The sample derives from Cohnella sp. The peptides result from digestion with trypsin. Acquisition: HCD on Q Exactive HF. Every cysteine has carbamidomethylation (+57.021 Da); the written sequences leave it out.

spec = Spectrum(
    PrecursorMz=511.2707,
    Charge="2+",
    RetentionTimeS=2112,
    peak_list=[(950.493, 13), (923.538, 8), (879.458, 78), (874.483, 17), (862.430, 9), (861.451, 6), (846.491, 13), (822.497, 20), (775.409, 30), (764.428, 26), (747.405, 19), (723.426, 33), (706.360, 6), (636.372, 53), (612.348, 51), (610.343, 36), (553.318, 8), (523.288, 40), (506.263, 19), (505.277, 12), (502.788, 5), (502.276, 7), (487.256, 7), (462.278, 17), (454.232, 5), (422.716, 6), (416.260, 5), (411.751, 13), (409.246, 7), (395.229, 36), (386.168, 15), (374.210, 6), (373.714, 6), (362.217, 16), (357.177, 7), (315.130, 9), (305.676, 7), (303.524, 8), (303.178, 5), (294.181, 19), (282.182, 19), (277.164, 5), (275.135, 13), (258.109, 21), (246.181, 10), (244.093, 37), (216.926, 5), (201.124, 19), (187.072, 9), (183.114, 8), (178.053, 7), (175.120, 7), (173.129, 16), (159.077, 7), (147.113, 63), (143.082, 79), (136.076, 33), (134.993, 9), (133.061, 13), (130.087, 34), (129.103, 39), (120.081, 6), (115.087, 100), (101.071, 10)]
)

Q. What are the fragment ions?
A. Imm-Q at 101.071, a2 at 115.087, Imm-F at 120.081, y1-H2O at 129.103, y1-NH3 at 130.087, b2 at 143.082, y1 at 147.113, int AD-CO at 159.077, int AD at 187.072, int DQ at 244.093, b3 at 258.109, y2 at 294.181, int ADQ at 315.130, int DQI at 357.177, y6-H2O(2+) at 373.714, y6-NH3(2+) at 374.210, b4 at 386.168, y3 at 395.229, y4-H2O at 505.277, y4-NH3 at 506.263, y4 at 523.288, y5 at 636.372, y6-NH3 at 747.405, y6 at 764.428, y7-H2O at 861.451, y7-NH3 at 862.430, y7 at 879.458, y8 at 950.493

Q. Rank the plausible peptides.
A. AADQIQTFK
Posterior probability: 99%
Lower-ranked matches: -
Another precursor seems to contribute: VTVLGHIQR (2+), giving y1 at 175.120, b2 at 201.124, y2 at 303.178, y3 at 416.260, y4 at 553.318, y5 at 610.343, y6 at 723.426, y7 at 822.497, y8 at 923.538